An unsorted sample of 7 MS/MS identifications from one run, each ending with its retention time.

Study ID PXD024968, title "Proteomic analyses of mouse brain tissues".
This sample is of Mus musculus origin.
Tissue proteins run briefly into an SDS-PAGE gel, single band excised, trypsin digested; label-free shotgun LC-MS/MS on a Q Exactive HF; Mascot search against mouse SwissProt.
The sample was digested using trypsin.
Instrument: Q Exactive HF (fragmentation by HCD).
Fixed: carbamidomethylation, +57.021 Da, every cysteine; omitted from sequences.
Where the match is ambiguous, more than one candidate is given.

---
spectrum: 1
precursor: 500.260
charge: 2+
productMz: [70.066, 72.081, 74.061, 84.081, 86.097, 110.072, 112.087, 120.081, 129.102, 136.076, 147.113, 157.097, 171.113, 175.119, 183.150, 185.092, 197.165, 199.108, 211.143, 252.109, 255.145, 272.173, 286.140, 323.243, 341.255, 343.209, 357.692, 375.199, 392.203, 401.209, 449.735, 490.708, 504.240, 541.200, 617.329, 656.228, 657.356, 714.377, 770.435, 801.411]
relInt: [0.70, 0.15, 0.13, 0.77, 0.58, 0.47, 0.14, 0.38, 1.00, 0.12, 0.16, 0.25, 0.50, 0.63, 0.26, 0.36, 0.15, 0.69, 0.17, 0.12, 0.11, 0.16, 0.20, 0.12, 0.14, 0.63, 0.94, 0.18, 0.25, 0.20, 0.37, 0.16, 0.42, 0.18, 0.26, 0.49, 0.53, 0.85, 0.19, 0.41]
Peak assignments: Imm-P at 70.066, a1+ at 74.061, Imm-L/I at 86.097, Imm-R-NH3 at 112.087, int. PS-CO at 157.097, a2+ at 171.113, y1+ at 175.119, int. PI-CO at 183.150, int. PS at 185.092, b2+ at 199.108, int. PI at 211.143, b3+ at 286.140, y6++ at 357.692, y3+ at 375.199, y7-H2O++ at 392.203, y7++ at 401.209, y8++ at 449.735, y4+ at 504.240, y5+ at 617.329, y6+ at 714.377, y7+ at 801.411
Candidate: TPSPIEAER - confident, 99%
Retention time: 23.6 min

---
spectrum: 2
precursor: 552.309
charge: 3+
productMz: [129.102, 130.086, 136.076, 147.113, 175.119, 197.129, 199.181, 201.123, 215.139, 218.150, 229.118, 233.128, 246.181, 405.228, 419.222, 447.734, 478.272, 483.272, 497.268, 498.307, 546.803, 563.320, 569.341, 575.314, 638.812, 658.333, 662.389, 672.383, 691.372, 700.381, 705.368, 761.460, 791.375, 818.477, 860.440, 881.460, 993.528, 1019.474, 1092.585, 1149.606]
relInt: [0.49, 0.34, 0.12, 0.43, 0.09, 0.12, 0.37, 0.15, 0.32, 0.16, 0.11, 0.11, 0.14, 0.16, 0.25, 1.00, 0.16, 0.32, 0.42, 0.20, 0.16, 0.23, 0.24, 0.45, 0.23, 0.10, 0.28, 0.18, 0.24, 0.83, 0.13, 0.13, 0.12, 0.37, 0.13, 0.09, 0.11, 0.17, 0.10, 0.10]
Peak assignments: y1-H2O+ at 129.102, y1-NH3+ at 130.086, Imm-Y at 136.076, y1+ at 147.113, int. ID-CO at 201.123, int. ID at 229.118, y2+ at 246.181, b7++ at 419.222, b8++ at 447.734, y9++ at 478.272, b9++ at 497.268, b4+ at 498.307, b10++ at 546.803, y5+ at 563.320, b5+ at 569.341, b11++ at 575.314, y6+ at 662.389, a6+ at 672.383, b6+ at 700.381, b13++ at 705.368, y7+ at 761.460, y8+ at 818.477, b9+ at 993.528
Candidate: IRIDAMHGVVGPYVK - confident, 99%
Retention time: 47.6 min

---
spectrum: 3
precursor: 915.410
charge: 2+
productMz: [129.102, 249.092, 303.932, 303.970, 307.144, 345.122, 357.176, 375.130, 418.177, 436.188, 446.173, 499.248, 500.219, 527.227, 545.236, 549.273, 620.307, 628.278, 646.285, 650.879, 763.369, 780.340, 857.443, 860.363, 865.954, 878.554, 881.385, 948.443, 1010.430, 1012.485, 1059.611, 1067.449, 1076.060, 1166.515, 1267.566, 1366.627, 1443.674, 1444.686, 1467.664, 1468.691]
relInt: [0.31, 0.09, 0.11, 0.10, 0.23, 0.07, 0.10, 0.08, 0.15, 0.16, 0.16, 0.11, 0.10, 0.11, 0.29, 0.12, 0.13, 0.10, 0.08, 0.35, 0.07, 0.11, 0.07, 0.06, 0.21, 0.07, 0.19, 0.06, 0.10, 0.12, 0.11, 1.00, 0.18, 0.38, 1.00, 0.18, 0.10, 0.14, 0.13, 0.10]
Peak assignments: y1-H2O+ at 129.102, int. M(ox)T at 249.092, y2+ at 307.144, b4-H2O+ at 345.122, y3-H2O+ at 418.177, y3+ at 436.188, b5-H2O+ at 446.173, b6-CH4SO+ at 499.248, b6-H2O+ at 545.236, y4+ at 549.273, y5+ at 620.307, b7-H2O+ at 646.285, b8+ at 763.369, y6+ at 780.340, y7+ at 881.385, y8+ at 1010.430, y9+ at 1067.449, y10+ at 1166.515, y11+ at 1267.566, y12+ at 1366.627, y13+ at 1467.664
Candidate: AGSM(ox)TVTVGETCALECK - confident, 99%
Retention time: 39.7 min

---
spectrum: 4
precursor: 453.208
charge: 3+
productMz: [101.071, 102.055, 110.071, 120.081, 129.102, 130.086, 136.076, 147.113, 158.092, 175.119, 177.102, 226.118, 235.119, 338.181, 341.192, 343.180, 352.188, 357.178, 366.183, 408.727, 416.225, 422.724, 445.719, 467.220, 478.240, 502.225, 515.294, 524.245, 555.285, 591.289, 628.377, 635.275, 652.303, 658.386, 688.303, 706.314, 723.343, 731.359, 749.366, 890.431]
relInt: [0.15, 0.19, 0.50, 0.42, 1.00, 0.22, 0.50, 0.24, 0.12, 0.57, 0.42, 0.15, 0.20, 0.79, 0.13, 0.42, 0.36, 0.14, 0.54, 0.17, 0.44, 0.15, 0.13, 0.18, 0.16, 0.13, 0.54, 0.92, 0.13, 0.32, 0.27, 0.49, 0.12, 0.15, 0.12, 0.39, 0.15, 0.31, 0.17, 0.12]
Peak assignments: Imm-Q at 101.071, Imm-E at 102.055, Imm-F at 120.081, Imm-Y at 136.076, y1-NH3+ at 158.092, y1+ at 175.119, a2+ at 177.102, y2+ at 338.181, y3+ at 467.220, int. RTED at 502.225, y4+ at 524.245, b5+ at 591.289, y5-NH3+ at 635.275, y5+ at 652.303, b6-H2O+ at 688.303, b6+ at 706.314
Candidate: GFRTEDQGEYR - confident, 99%
Probable second peptide in the scan: EGPRGPHLVGPSR (3+, m/z 453.58): y4+ at 416.225, y5+ at 515.294, y6+ at 628.377, b7+ at 731.359
Retention time: 18.5 min

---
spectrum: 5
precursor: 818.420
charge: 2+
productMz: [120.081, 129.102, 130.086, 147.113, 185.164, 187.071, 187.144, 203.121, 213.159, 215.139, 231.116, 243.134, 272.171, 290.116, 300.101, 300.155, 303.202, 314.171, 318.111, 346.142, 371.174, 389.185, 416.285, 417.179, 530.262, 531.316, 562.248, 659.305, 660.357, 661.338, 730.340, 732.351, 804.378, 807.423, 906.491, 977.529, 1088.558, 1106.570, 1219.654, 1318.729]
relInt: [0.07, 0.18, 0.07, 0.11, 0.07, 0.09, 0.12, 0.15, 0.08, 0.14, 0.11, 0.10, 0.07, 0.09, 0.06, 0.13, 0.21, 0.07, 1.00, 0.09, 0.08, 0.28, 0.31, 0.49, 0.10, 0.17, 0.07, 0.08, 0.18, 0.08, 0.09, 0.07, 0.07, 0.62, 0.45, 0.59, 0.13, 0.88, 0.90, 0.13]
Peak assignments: Imm-F at 120.081, y1-H2O+ at 129.102, y1-NH3+ at 130.086, y1+ at 147.113, int. VI-CO at 185.164, b2+ at 187.071, int. MV-CO at 203.121, int. VI at 213.159, int. IE-CO at 215.139, int. MV at 231.116, int. IE at 243.134, a3+ at 290.116, b3-H2O+ at 300.101, int. EAV at 300.155, y3+ at 303.202, int. IEA at 314.171, b3+ at 318.111, int. DMV at 346.142, a4+ at 389.185, y4+ at 416.285, b4+ at 417.179, b5+ at 530.262, y5+ at 531.316, b6+ at 659.305, y6+ at 660.357, b7+ at 730.340, y7+ at 807.423, y8+ at 906.491, y9+ at 977.529, y10-H2O+ at 1088.558, y10+ at 1106.570, y11+ at 1219.654, y12+ at 1318.729
Candidate: ADMVIEAVFEDLGVK - confident, 99%
Retention time: 88.9 min

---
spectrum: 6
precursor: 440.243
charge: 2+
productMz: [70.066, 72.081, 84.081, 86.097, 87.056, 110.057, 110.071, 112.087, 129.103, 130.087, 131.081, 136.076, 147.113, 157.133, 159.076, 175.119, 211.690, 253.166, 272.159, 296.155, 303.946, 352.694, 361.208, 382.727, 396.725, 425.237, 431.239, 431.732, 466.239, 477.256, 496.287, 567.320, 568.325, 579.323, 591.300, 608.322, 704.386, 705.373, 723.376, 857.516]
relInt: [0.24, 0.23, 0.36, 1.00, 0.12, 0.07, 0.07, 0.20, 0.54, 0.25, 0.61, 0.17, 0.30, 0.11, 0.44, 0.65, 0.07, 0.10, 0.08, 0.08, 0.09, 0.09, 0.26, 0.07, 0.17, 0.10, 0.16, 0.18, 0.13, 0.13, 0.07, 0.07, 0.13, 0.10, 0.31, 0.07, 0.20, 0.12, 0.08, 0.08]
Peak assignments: Imm-L/I at 86.097, Imm-N at 87.056, Imm-R-NH3 at 112.087, a2+ at 131.081, Imm-Y at 136.076, b2+ at 159.076, y1+ at 175.119, b3+ at 272.159, y4-NH3++ at 296.155, y5-NH3++ at 352.694, y5++ at 361.208, y6++ at 396.725, precursor-H2O++ at 431.239, precursor-NH3++ at 431.732, y3-NH3+ at 477.256, y4-NH3+ at 591.300, y4+ at 608.322, y5-NH3+ at 704.386, b6+ at 705.373
Candidate: SALNYRR - confident, 99%
Retention time: 13.2 min

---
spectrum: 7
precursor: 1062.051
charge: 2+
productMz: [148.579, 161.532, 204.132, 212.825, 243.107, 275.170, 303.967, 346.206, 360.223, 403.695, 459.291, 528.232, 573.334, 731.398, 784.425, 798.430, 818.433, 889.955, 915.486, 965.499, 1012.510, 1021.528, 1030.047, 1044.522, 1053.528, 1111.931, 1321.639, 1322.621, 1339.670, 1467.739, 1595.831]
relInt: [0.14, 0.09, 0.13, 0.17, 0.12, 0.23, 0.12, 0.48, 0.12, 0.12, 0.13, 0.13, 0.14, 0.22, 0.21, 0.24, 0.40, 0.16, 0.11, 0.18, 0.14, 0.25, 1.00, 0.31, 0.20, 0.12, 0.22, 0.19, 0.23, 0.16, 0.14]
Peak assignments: y2+ at 204.132, int. NQ at 243.107, y3+ at 275.170, y4+ at 346.206, y5+ at 459.291, b5+ at 528.232, y6+ at 573.334, y8+ at 731.398, b7+ at 784.425, y15++ at 798.430, y9+ at 818.433, y10+ at 965.499, precursor-CH4SO++ at 1030.047, precursor-NH3++ at 1053.528, y13-H2O+ at 1321.639, y13-NH3+ at 1322.621, y13+ at 1339.670, y14+ at 1467.739, y15+ at 1595.831
Candidate: AVNQDKKNM(ox)LFSGTNIAAGK - confident, 99%
Retention time: 30.3 min